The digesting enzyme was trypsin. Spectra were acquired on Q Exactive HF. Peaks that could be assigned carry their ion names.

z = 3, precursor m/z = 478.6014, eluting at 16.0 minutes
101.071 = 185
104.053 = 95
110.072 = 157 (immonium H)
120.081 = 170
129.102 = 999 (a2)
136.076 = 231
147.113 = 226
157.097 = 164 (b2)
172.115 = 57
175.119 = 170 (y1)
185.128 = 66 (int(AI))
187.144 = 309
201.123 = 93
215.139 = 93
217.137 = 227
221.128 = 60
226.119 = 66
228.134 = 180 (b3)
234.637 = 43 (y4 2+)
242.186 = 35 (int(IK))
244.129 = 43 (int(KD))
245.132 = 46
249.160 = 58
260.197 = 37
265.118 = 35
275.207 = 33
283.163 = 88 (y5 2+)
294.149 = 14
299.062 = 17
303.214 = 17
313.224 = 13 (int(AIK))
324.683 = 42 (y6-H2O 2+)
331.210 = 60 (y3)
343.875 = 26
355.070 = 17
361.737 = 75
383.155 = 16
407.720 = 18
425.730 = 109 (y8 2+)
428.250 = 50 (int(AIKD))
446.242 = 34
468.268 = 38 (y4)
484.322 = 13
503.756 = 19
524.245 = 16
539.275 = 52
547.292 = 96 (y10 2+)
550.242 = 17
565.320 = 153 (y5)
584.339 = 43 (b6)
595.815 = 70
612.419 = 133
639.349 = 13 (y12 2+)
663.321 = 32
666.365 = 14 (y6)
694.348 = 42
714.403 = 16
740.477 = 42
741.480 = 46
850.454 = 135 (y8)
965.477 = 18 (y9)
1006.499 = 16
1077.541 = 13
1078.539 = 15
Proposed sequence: GVAIKDPSTPHGVR [near certain]
PTMs: none; Calculated monoisotopic mass: 1432.7787 Da; Mass error: +2.6 ppm; Intensity explained: 49%; Bonds covered: 10 of 13; Order taken from the database: G1-V2, P7-S8, G12-V13